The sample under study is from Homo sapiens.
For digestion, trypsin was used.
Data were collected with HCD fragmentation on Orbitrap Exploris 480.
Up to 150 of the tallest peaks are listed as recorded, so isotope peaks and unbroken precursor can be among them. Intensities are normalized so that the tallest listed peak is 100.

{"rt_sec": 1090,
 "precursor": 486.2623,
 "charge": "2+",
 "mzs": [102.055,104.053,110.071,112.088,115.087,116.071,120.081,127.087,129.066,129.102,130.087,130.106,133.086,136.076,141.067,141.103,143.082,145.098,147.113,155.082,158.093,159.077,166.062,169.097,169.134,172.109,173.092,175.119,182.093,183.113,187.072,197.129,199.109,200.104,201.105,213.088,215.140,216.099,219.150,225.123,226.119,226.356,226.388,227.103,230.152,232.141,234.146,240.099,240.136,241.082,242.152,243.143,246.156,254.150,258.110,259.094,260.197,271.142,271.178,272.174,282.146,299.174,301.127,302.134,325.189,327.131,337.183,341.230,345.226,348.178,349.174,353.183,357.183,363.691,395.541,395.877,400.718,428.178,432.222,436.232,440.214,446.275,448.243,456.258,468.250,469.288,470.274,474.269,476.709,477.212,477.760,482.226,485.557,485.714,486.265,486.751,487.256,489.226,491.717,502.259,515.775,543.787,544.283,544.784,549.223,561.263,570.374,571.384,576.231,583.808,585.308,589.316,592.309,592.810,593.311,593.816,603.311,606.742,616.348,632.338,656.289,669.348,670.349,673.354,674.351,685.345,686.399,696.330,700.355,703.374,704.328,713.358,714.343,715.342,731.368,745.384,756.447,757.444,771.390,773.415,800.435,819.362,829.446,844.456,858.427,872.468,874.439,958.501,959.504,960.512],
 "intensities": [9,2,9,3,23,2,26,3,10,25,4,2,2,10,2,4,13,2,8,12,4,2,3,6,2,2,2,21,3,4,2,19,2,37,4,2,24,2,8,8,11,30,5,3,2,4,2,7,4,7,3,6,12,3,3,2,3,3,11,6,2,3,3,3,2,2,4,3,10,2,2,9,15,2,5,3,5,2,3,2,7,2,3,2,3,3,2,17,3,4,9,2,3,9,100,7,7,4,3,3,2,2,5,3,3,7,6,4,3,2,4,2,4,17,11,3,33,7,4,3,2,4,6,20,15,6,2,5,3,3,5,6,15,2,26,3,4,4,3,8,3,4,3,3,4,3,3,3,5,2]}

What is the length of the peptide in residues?
Peptide length = 10 residues.

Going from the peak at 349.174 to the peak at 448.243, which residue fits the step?
The two peaks differ by 99.069; this matches valine (V), residue mass 99.068.

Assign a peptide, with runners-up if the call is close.
1) AAGVPQVN(+0.98)SK | 90%

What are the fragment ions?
[(486.265, "precursor++"), (200.104, "b(3)"), (129.102, "y(1)-H2O"), (115.087, "a(2)"), (673.354, "y(6)"), (143.082, "b(2)"), (271.178, "a(4)"), (477.760, "precursor-NH3++"), (147.113, "y(1)"), (130.087, "y(1)-NH3"), (337.183, "y(6)++"), (201.105, "b(3) M+1"), (448.243, "y(4)"), (299.174, "b(4)"), (829.446, "y(8)"), (182.093, "b(3)-H2O"), (172.109, "a(3)"), (234.146, "y(2)"), (349.174, "y(3)"), (130.106, "y(1)-H2O M+1")]